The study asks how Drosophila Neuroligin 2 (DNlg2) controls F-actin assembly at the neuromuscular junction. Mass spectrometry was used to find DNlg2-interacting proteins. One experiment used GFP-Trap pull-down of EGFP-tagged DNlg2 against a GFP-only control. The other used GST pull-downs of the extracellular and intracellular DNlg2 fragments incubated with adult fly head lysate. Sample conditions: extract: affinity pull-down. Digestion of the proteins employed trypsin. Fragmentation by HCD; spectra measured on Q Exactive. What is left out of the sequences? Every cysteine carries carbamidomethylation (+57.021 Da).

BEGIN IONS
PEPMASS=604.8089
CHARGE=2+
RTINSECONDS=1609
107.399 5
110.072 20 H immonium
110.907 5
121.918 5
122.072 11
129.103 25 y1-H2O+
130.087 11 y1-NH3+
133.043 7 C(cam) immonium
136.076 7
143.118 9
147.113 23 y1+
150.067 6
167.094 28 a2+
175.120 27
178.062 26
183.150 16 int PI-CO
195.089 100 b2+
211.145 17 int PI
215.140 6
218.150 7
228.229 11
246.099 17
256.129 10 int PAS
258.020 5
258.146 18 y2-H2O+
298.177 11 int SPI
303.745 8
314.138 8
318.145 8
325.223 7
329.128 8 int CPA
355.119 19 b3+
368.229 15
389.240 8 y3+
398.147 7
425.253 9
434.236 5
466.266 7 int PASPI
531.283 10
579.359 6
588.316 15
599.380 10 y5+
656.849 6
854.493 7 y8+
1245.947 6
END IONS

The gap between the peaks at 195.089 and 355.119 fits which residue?
The two peaks differ by 160.030; this matches cysteine (C) with carbamidomethylation, residue mass 160.031.

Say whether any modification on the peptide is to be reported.
The answer is no.

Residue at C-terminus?
Lysine, i.e. K.

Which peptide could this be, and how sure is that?
GHCPASPIIEK
Conf.: 0.98

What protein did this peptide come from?
Probable arginine--tRNA ligase, cytoplasmic (ArgRS, Q9VXN4), residues 148 to 158.

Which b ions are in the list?
b2 and b3.

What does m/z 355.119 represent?
m/z 355.119 is due to b3+, that is, the first 3 residues (GHC), charge 1+.